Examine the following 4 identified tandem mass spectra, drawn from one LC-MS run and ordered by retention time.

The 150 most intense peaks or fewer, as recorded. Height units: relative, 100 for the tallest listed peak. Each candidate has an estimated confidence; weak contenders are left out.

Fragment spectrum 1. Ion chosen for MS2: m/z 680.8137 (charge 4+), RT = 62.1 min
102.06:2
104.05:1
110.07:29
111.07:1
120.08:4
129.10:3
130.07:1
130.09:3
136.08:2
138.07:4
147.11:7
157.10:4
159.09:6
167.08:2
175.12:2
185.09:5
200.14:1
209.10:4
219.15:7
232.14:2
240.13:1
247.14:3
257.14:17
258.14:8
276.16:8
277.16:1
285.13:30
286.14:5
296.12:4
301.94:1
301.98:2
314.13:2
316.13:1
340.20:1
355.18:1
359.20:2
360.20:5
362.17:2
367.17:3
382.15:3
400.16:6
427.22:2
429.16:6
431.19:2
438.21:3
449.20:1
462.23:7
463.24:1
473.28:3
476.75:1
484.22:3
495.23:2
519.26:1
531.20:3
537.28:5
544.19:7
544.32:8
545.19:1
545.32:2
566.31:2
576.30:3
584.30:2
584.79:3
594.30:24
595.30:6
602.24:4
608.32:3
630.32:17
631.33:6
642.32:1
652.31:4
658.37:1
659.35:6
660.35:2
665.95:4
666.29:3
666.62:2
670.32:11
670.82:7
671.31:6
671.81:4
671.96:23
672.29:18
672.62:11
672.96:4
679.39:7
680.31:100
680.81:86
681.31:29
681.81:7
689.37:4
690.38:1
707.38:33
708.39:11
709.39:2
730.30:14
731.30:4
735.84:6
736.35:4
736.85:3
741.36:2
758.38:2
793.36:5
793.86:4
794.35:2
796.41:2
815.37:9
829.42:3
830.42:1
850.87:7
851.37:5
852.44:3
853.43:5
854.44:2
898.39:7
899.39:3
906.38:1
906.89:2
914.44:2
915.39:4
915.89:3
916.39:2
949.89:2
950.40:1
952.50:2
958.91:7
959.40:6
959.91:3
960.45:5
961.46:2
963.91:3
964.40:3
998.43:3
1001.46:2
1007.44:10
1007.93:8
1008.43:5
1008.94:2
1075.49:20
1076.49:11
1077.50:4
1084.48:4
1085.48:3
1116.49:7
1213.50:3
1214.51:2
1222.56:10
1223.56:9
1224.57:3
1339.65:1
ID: AHGTAVGLPSEDDMGNSEVGHN(deam)ALGAGR, 0.98
Matched peaks: 102.06: imm. E, 104.05: imm. M, 110.07: imm. H, 111.07: imm. H isotope, 129.10: internal VG-CO, 157.10: internal VG, 167.08: internal PS-H2O, 175.12: y1, 185.09: internal PS, 209.10: b2, 232.14: y2, 286.14: internal EVG, 296.12: internal PSE-H2O, 314.13: internal PSE, 360.20: y4, 367.17: b4, 427.22: y9 2+, 429.16: internal PSED, 438.21: b5, 473.28: y5, 476.75: y10 2+, 519.26: b6-H2O, 537.28: b6, 544.19: internal PSEDD, 544.32: y6, 545.19: internal PSEDD isotope, 545.32: y6 isotope, 566.31: a7, 576.30: b7-H2O, 584.79: y12 2+, 594.30: b7, 595.30: b7 isotope, 642.32: y7-NH3, 659.35: y7, 670.32: y14 2+, 670.82: y14 2+ isotope, 671.96: y20 3+, 672.29: y20 3+ isotope, 672.62: y20 3+ 2nd isotope, 672.96: y20 3+ 3rd isotope, 679.39: a8, 680.81: parent 4+, 689.37: b8-H2O, 707.38: b8, 708.39: b8 isotope, 709.39: b8 2nd isotope, 735.84: y15 2+, 736.35: y15 2+ isotope, 736.85: y15 2+ 2nd isotope, 793.36: y16 2+, 793.86: y16 2+ isotope, 794.35: y16 2+ 2nd isotope, 796.41: y8, 850.87: y17 2+, 851.37: y17 2+ isotope, 853.43: y9, 854.44: y9 isotope, 906.38: y18-H2O 2+, 906.89: y18-NH3 2+, 915.39: y18 2+, 915.89: y18 2+ isotope, 916.39: y18 2+ 2nd isotope, 949.89: y19-H2O 2+, 950.40: y19-H2O 2+ isotope, 952.50: y10, 958.91: y19 2+, 959.40: y19 2+ isotope, 959.91: y19 2+ 2nd isotope, 998.43: y20-H2O 2+, 1007.44: y20 2+, 1007.93: y20 2+ isotope, 1008.43: y20 2+ 2nd isotope, 1008.94: y20 2+ 3rd isotope, 1339.65: y14

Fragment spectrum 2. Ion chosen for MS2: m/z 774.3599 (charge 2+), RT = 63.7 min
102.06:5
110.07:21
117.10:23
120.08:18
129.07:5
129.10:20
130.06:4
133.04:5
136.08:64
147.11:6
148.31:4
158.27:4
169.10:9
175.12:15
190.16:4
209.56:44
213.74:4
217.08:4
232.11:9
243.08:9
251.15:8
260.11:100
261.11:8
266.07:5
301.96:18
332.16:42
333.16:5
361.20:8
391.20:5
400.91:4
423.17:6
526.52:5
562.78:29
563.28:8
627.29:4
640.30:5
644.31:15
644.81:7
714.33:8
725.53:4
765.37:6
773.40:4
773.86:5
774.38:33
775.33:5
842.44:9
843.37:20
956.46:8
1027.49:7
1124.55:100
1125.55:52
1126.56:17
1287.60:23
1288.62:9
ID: VC(cam)YPAIESHEWR selected as M+1, 0.99
Organism: Arabidopsis thaliana
Matched peaks: 102.06: imm. E, 110.07: imm. H, 133.04: imm. C(cam), 136.08: imm. Y, 169.10: internal PA, 175.12: y1, 217.08: internal ES, 232.11: a2, 260.11: b2, 261.11: b2 isotope, 332.16: internal YPA, 333.16: internal YPA isotope, 361.20: y2, 423.17: b3, 562.78: y9 2+, 563.28: y9 2+ isotope, 644.31: y10 2+, 644.81: y10 2+ isotope, 714.33: y5, 773.86: parent 2+, 843.37: y6, 956.46: y7, 1027.49: y8, 1124.55: y9, 1125.55: y9 isotope, 1126.56: y9 2nd isotope, 1287.60: y10

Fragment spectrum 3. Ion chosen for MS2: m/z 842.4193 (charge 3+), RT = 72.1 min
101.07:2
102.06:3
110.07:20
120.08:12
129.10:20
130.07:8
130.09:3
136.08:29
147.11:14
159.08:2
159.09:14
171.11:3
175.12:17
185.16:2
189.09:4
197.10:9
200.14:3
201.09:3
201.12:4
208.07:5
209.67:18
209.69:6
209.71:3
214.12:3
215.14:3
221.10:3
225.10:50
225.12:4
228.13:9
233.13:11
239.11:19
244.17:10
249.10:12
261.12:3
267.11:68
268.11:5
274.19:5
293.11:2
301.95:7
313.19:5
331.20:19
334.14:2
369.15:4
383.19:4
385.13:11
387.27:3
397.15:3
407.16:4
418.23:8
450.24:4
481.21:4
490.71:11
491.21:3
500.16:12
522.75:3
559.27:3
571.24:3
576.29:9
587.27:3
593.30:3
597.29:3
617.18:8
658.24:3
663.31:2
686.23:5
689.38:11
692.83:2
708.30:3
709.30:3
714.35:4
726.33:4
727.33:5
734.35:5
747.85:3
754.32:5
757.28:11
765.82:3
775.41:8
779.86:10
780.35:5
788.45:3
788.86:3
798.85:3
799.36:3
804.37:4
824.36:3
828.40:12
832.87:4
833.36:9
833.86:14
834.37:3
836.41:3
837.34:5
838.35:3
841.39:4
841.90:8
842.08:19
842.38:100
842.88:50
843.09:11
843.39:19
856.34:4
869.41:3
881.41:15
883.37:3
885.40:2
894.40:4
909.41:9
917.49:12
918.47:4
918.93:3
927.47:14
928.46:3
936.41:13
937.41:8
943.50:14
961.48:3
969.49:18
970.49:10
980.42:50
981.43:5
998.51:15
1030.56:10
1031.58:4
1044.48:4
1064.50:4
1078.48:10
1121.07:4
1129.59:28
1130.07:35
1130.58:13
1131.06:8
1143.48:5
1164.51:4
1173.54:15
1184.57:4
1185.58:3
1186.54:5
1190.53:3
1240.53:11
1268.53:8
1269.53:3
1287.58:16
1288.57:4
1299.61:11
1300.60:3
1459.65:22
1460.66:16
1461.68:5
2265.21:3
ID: HEPTNEEVKSDEVIEVLSASPSK selected as M+1, 0.99
Matched peaks: 102.06: imm. E, 110.07: imm. H, 129.10: y1-H2O, 130.09: y1-NH3, 147.11: y1, 239.11: a2, 249.10: b2-H2O, 267.11: b2, 268.11: b2 isotope, 313.19: y3-H2O, 331.20: y3, 418.23: y4, 450.24: y9-H2O 2+, 559.27: y6-NH3, 571.24: internal PTNEE, 576.29: y6, 689.38: y7, 708.30: b6, 709.30: b6 isotope, 747.85: b13 2+, 788.45: y8, 804.37: b14 2+, 836.41: parent-NH3 3+, 837.34: b7, 838.35: b7 isotope, 842.08: parent 3+, 917.49: y9, 936.41: b8, 937.41: b8 isotope, 1030.56: y10, 1064.50: b9, 1121.07: y21-NH3 2+, 1129.59: y21 2+

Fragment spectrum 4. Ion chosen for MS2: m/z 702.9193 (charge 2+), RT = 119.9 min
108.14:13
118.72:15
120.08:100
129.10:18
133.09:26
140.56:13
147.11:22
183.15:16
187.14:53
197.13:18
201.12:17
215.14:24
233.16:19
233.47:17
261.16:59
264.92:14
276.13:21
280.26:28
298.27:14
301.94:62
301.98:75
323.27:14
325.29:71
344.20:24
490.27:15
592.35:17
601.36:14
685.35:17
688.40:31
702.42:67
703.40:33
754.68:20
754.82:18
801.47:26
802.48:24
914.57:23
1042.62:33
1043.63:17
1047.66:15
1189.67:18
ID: ITFGALLSNILNK selected as M+1, 0.99
Matched peaks: 120.08: imm. F, 129.10: y1-H2O, 147.11: y1, 187.14: a2, 197.13: b2-H2O, 201.12: internal LS, 215.14: b2, 261.16: y2, 276.13: internal FGA, 344.20: b3-H2O, 490.27: b5, 601.36: y5, 688.40: y6, 702.42: parent 2+, 801.47: y7, 914.57: y8, 1042.62: y10, 1043.63: y10 isotope

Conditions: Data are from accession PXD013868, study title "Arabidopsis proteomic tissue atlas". Sample origin: Arabidopsis thaliana. Conditions of this sample: strain: Columbia-0; genotype: wild type. Enzymatic digestion was performed using trypsin. How were the spectra acquired? On Q Exactive HF, using HCD.